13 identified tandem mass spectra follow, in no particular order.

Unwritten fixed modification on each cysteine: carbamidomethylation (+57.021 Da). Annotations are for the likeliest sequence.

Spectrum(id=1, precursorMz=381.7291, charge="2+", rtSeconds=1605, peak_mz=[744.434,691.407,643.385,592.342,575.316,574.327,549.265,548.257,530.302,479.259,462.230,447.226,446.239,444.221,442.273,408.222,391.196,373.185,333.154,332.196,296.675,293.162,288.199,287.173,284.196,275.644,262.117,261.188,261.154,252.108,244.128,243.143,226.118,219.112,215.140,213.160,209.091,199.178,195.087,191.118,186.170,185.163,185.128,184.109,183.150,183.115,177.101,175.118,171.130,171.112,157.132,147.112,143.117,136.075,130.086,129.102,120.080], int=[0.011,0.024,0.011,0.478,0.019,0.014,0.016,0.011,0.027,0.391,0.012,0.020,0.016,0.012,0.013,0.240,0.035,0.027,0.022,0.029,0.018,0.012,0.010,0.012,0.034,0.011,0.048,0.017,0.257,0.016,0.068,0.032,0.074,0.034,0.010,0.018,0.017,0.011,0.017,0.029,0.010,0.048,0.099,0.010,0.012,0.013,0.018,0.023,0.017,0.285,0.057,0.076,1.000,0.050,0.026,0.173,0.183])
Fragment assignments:
y1+	147.112
y2+	261.154
y3+	408.222
y4+	479.259
y5+	592.342
y5++	296.675
y6+	691.407
b2+	171.112
b3+	284.196
y1-H2O+	129.102
y1-NH3+	130.086
y2-H2O+	243.143
y2-NH3+	244.128
y3-NH3+	391.196
y4-NH3+	462.230
y5-NH3+	575.316
a2+	143.117
IA-CO internal	157.132
IA internal	185.128
VI-CO internal	185.163
AF-CO internal	191.118
VI internal	213.160
AF internal	219.112
FN internal	262.117
IAF internal	332.196
AFN internal	333.154
IAFN internal	446.239
immonium F	120.080
Best candidate: AVIAFNK, 0.99

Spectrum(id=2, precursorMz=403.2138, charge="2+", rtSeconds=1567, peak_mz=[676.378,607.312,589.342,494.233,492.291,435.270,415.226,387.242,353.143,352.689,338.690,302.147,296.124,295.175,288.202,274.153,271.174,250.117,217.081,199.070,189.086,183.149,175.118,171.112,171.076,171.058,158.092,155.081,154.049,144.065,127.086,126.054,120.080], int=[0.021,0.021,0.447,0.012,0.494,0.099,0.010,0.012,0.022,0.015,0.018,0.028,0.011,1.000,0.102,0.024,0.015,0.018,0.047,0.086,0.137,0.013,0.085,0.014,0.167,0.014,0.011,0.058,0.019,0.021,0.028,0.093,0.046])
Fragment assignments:
y1+	175.118
y2+	288.202
y3+	435.270
y4+	492.291
y5+	589.342
y5++	295.175
y6+	676.378
y6++	338.690
b2+	217.081
y1-NH3+	158.092
y2-NH3+	271.174
b2-H2O+	199.070
b3-H2O+	296.124
b4-H2O+	353.143
a2+	189.086
PG-CO internal	127.086
PG internal	155.081
PGF internal	302.147
immonium F	120.080
Best candidate: ESPGFLR, 0.99

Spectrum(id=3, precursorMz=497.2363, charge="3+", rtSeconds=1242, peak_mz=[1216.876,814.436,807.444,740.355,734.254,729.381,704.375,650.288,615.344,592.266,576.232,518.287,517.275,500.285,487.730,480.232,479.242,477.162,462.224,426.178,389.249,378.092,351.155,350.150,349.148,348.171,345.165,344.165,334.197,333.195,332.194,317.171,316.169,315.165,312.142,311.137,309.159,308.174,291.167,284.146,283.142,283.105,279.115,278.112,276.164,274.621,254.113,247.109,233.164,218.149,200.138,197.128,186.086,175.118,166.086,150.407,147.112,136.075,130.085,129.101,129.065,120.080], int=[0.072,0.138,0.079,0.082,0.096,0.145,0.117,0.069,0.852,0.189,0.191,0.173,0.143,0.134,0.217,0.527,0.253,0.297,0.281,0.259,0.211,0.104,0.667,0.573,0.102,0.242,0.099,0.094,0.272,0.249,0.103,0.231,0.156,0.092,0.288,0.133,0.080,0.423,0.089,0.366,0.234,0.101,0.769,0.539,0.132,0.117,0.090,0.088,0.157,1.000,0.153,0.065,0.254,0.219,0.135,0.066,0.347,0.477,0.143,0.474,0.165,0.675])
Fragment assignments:
y1+	175.118
y2+	276.164
y3+	389.249
y4+	518.287
y5+	615.344
y5++	308.174
y6+	729.381
b2+	247.109
b4+	477.162
b5+	576.232
y4-H2O+	500.285
Best candidate: VM[Oxidation]DDVGQNPEITR, 0.99

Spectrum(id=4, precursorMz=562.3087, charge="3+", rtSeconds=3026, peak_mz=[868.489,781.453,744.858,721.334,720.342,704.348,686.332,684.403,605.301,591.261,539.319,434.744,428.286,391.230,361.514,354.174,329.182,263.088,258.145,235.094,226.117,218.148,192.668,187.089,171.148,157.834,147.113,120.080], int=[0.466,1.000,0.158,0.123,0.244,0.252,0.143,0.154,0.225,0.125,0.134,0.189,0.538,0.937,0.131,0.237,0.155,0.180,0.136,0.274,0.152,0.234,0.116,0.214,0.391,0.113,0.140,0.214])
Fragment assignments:
y1+	147.113
y2+	218.148
y4+	428.286
y6+	684.403
y7+	781.453
y7++	391.230
y8+	868.489
y8++	434.744
b2+	263.088
b7+	704.348
y5-NH3+	539.319
b7-H2O+	686.332
a2+	235.094
PQ internal	226.117
IGS internal	258.145
GSLA internal	329.182
PQQ internal	354.174
Best candidate: MMIGSLAISPQQPLAK, 0.99

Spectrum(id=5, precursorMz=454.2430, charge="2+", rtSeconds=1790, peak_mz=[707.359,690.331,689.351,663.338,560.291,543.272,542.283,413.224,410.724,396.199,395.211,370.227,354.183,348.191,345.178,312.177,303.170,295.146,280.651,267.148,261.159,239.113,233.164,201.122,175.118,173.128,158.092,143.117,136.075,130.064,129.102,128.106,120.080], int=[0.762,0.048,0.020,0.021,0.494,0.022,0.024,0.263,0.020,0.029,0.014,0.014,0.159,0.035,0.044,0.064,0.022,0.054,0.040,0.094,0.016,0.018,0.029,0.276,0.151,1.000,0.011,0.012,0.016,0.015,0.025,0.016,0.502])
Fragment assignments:
y1+	175.118
y2+	312.177
y3+	413.224
y4+	560.291
y4++	280.651
y5+	707.359
y5++	354.183
y6++	410.724
b2+	201.122
b3+	348.191
y1-NH3+	158.092
y2-NH3+	295.146
y3-H2O+	395.211
y3-NH3+	396.199
y4-H2O+	542.283
y5-H2O+	689.351
y5-NH3+	690.331
y5-H2O++	345.178
a2+	173.128
LF-CO internal	233.164
TH internal	239.113
LF internal	261.159
immonium F	120.080
Best candidate: SLFFTHR, 0.99

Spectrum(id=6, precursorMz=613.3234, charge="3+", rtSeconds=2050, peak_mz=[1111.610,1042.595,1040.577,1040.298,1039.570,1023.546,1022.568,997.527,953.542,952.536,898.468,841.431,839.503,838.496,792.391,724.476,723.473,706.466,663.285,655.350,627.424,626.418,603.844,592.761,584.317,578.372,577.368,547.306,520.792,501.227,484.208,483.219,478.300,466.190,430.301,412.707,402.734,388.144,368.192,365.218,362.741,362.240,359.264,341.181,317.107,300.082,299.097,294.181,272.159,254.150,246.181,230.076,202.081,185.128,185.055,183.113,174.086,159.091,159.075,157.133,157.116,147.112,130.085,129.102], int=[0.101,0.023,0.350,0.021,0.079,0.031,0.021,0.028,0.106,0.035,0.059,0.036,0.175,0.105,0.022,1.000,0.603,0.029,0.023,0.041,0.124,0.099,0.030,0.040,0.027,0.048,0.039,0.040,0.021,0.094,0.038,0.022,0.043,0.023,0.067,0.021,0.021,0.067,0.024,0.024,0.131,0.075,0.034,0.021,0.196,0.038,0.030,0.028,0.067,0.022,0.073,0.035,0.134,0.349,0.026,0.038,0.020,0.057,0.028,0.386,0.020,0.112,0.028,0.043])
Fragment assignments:
y1+	147.112
y5+	584.317
y6+	655.350
y7+	841.431
b8+	898.468
b9+	997.527
y1-H2O+	129.102
y1-NH3+	130.085
y7-NH3++	412.707
b2-NH3+	183.113
immonium W	159.091
Best candidate: KANVEQLDVWASNVHK, 0.90

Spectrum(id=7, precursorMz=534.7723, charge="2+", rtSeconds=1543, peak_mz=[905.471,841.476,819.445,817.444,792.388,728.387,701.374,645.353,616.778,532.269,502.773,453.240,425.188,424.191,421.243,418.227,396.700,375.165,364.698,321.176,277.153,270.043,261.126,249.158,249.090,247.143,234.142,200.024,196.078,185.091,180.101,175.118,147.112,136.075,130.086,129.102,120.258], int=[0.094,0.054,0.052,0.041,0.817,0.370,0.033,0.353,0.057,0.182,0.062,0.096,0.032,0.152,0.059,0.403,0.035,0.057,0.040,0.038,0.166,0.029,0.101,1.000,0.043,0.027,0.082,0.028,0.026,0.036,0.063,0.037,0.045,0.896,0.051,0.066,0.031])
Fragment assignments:
y1+	147.112
y2+	234.142
y3+	321.176
y4+	418.227
y5+	532.269
y6+	645.353
y7+	792.388
y7++	396.700
y8+	905.471
y8++	453.240
b2+	277.153
b3+	424.191
y1-H2O+	129.102
y1-NH3+	130.086
y7-CH4SO+	728.387
y7-CH4SO++	364.698
y8-CH4SO+	841.476
y8-CH4SO++	421.243
a2+	249.158
p-CH4SO++	502.773
PS internal	185.091
IM[Oxidation] internal	261.126
M[Oxidation]LN internal	375.165
immonium Y	136.075
Best candidate: YIM[Oxidation]LNPSSK, 0.99

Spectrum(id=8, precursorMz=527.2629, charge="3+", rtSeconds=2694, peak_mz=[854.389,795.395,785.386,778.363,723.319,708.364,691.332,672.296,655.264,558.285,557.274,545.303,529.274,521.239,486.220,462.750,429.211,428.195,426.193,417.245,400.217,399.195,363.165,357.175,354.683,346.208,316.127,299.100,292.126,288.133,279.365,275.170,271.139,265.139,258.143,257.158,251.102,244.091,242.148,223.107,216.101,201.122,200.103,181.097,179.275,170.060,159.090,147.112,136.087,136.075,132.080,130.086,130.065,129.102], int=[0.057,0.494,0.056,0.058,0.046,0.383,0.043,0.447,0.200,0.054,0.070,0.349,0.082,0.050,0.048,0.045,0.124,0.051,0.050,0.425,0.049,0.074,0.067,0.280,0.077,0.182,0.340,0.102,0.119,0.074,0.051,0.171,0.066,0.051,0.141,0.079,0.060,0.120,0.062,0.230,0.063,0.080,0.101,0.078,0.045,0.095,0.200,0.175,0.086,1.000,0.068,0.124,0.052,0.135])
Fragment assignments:
y1+	147.112
y2+	275.170
y3+	346.208
y4+	417.245
y5+	545.303
y6+	708.364
y6++	354.683
y7+	795.395
b2+	316.127
b3+	429.211
b4+	557.274
b5+	672.296
b6+	785.386
y1-H2O+	129.102
y1-NH3+	130.086
y2-H2O+	257.158
y2-NH3+	258.143
y4-NH3+	400.217
y6-NH3+	691.332
y7-NH3+	778.363
b5-NH3+	655.264
a2+	288.133
a4+	529.274
QA internal	200.103
LS internal	201.122
SY-CO internal	223.107
LQ internal	242.148
QD internal	244.091
SY internal	251.102
QAA internal	271.139
YQ internal	292.126
LQD internal	357.175
YQA internal	363.165
QAAQ internal	399.195
ELQD internal	486.220
immonium Y	136.075
immonium W	159.090
Best candidate: WELQDLSYQAAQK, 0.99

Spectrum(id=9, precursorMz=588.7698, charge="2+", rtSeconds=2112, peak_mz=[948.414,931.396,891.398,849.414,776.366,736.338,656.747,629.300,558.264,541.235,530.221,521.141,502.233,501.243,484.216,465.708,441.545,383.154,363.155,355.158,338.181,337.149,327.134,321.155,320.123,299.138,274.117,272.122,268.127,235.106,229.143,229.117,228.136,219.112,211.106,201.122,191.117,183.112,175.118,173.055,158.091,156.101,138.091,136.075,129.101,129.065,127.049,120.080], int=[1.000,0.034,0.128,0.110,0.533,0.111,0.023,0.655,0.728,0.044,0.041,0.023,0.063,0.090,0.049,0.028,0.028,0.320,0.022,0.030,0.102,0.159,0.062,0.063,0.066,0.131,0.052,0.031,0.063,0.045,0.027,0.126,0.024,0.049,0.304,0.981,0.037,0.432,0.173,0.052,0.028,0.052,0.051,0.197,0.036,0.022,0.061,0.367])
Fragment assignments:
y1+	175.118
y2+	338.181
y3+	501.243
y4+	558.264
y5+	629.300
y6+	776.366
y7+	891.398
y8+	948.414
b2+	229.117
y1-NH3+	158.091
y2-NH3+	321.155
y3-NH3+	484.216
y4-NH3+	541.235
y8-NH3+	931.396
y8-H2O++	465.708
b2-H2O+	211.106
b3-H2O+	268.127
b4-H2O+	383.154
b5-H2O+	530.221
a2+	201.122
AG internal	129.065
GD internal	173.055
FA-CO internal	191.117
FA internal	219.112
VGD internal	272.122
YY-CO internal	299.138
GDF internal	320.123
YY internal	327.134
immonium F	120.080
immonium Y	136.075
Best candidate: EVGDFAGYYR, 0.99

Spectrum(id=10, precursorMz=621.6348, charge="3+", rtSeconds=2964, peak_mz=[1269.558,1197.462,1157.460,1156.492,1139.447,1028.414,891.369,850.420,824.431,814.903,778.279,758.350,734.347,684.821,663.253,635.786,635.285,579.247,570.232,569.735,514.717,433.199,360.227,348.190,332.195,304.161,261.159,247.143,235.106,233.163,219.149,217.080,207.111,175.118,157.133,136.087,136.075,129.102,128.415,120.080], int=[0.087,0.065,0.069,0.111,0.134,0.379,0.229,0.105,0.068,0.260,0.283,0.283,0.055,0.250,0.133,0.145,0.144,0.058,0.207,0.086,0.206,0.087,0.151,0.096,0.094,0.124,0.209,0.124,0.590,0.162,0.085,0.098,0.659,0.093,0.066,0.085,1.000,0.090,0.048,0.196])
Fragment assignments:
y1+	175.118
y2+	304.161
y3+	433.199
y5+	663.253
y6+	778.279
y7+	891.369
y8+	1028.414
y8++	514.717
y9+	1156.492
y10+	1269.558
y10++	635.285
y11++	684.821
y12++	758.350
y13++	814.903
y14++	850.420
b2+	235.106
b3+	348.190
y9-NH3+	1139.447
y9-H2O++	569.735
y9-NH3++	570.232
a2+	207.111
FV-CO internal	219.149
LF-CO internal	233.163
FV internal	247.143
LF internal	261.159
ALF internal	332.195
LFV internal	360.227
immonium F	120.080
immonium Y	136.075
y10++ isotope	635.786
Best candidate: YALFVLQHIDDDEER, 0.99

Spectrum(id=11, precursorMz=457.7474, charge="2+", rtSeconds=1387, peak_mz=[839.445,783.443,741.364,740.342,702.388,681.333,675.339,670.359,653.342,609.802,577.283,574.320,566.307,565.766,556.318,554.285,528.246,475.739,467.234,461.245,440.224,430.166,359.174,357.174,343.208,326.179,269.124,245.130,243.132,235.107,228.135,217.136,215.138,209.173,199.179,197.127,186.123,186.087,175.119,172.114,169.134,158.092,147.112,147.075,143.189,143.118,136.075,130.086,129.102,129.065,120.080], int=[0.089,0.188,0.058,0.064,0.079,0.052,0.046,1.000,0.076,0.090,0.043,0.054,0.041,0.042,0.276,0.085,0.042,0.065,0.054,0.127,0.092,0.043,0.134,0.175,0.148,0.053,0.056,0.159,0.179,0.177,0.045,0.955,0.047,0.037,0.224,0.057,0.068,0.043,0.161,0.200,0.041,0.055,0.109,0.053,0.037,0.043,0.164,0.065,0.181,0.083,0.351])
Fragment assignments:
y1+	175.119
y3+	343.208
y5+	556.318
y6+	670.359
y7+	783.443
b2+	245.130
b3+	359.174
y1-NH3+	158.092
y3-NH3+	326.179
a2+	217.136
LN internal	228.135
Best candidate: MLNVNPAR, 0.98

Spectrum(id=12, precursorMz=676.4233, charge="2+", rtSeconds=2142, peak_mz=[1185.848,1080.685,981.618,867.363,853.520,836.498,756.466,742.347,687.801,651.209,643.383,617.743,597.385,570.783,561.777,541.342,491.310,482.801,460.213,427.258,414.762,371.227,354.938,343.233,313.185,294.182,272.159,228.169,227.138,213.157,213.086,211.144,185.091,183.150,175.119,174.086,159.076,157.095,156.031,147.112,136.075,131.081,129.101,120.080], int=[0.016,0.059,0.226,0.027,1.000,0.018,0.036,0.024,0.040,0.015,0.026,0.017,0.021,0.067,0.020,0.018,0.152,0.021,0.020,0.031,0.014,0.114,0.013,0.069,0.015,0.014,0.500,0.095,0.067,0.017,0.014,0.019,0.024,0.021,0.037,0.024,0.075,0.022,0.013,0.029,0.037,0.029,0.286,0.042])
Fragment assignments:
y1+	175.119
y6+	643.383
y7+	756.466
y8+	853.520
y8++	427.258
y9+	981.618
y9++	491.310
y10+	1080.685
y11++	597.385
b2+	159.076
b3+	272.159
b4+	371.227
y8-NH3+	836.498
y9-NH3++	482.801
a2+	131.081
a4+	343.233
VG-CO internal	129.101
VG internal	157.095
PI-CO internal	183.150
PI internal	211.144
LV internal	213.157
VK internal	228.169
VVN internal	313.185
Best candidate: SALVKPIVVNVGR, 0.99

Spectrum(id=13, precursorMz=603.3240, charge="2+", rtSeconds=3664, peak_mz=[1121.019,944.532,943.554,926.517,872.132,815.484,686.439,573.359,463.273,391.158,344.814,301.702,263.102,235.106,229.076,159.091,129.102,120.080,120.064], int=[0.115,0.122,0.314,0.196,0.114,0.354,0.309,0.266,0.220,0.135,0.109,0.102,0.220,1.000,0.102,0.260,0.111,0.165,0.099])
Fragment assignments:
y5+	573.359
y6+	686.439
y7+	815.484
y8+	943.554
b2+	263.102
b3+	391.158
y1-H2O+	129.102
y8-NH3+	926.517
y8-H2O++	463.273
a2+	235.106
immonium F	120.080
Best candidate: DFQELAELLK, 0.90

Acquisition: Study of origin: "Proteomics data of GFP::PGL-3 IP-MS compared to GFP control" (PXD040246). Taxon: Caenorhabditis elegans. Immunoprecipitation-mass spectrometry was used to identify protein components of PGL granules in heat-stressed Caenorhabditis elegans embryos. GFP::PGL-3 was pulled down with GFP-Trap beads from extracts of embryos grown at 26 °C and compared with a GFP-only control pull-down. Sample conditions: material: embryos; treatment: heat stress (26 °C); extract: GFP-Trap immunoprecipitation. Digest: trypsin. The mass spectrometer used was Orbitrap Exploris 480, with HCD as the fragmentation method.